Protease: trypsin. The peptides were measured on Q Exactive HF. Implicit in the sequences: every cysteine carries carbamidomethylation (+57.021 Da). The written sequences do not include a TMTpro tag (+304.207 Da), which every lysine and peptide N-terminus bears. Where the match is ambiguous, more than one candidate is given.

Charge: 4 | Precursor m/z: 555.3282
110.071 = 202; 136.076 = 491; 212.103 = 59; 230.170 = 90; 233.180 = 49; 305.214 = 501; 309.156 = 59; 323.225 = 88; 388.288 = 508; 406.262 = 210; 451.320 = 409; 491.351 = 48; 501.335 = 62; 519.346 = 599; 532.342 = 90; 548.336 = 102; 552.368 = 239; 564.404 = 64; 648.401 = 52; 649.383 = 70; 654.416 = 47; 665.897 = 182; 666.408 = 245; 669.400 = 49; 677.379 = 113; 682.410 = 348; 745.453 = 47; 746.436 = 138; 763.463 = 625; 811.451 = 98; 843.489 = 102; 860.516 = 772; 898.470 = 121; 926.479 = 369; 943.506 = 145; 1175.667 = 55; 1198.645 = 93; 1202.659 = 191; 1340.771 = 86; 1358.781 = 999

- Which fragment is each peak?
  451.320 y1; 552.368 y2; 666.408 y3; 763.463 y4; 860.516 y5; 406.262 b1; 519.346 b2; 682.410 b3; 811.451 b4; 926.479 b5; 1358.781 b6; 648.401 y3-H2O; 649.383 y3-NH3; 745.453 y4-H2O; 746.436 y4-NH3; 843.489 y5-NH3; 501.335 b2-H2O; 1340.771 b6-H2O; 491.351 a2; 654.416 a3; 212.103 internal-PN; 309.156 internal-PPN; 548.336 internal-DK; 677.379 internal-EDK; 136.076 Y immonium; 305.214 intact tag

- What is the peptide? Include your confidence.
  * TLYEDKPPNTK (prob. 99%)

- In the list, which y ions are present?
  y1, y2, y3, y4 and y5.

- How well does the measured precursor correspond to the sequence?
  With a calculated m/z of 555.3279, the error comes to +0.5 ppm.

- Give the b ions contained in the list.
  b1, b2, b3, b4, b5 and b6.

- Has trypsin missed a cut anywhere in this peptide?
  There are none.